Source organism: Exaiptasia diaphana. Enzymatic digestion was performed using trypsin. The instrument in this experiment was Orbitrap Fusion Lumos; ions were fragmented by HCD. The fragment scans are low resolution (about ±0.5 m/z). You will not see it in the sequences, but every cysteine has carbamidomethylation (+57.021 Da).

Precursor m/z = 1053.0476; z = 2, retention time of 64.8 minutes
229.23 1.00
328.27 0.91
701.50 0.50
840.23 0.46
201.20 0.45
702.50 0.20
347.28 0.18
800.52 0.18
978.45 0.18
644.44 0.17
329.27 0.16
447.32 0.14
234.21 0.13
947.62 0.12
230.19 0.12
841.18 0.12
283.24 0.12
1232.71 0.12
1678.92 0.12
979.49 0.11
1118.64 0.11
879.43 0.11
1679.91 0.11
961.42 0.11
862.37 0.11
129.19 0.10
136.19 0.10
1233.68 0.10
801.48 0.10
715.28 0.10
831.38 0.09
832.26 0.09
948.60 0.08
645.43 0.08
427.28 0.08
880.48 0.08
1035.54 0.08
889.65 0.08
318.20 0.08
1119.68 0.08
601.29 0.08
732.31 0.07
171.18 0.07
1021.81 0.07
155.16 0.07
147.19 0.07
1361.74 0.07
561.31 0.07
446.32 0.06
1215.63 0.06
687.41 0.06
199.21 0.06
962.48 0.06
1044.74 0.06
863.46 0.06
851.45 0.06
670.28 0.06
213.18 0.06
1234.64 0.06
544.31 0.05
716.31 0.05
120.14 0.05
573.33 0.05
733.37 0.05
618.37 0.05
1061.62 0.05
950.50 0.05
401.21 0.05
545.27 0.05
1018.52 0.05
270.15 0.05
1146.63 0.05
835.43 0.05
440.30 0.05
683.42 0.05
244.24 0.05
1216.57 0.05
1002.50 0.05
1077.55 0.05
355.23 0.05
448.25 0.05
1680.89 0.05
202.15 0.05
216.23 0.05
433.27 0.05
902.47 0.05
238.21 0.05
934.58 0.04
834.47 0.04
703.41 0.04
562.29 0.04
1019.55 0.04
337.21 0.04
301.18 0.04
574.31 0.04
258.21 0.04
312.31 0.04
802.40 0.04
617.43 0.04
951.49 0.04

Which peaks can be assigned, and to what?
b2 229.23
b3 328.27
y7 701.50
y16++ 840.23
a2 201.20
y7 iso1 702.50
y3 347.28
y8 800.52
y6 644.44
y2 234.21
y9 947.62
y12 1232.71
y16 1678.92
y11 1118.64
y16 iso1 1679.91
y1-H2O 129.19
imm Y 136.19
y12 iso1 1233.68
y8 iso1 801.48
y9 iso1 948.60
y6 iso1 645.43
b4 427.28
y17++ 889.65
y11 iso1 1119.68
y1 147.19
y13 1361.74
y4 446.32
y12-NH3 1215.63
imm F 120.14
y10 1061.62
y7-H2O 683.42
y12-NH3 iso1 1216.57
y2-H2O 216.23

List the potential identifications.
DIVVPGYENGNFVGPTVLSK
Reliability: 99%

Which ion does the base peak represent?
m/z 229.23 is assigned as b2, that is, the first 2 residues (DI), charge 1+.

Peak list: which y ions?
y1, y2, y3, y4, y6, y7, y8, y9, y10, y11, y12, y13, y16 and y17.

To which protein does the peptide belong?
methylmalonate-semialdehyde dehydrogenase (CoA acylating) (A0A913X591), residues 375 to 394.

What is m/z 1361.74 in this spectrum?
m/z 1361.74 = y13; the last 13 residues (ENGNFVGPTVLSK), charge 1+.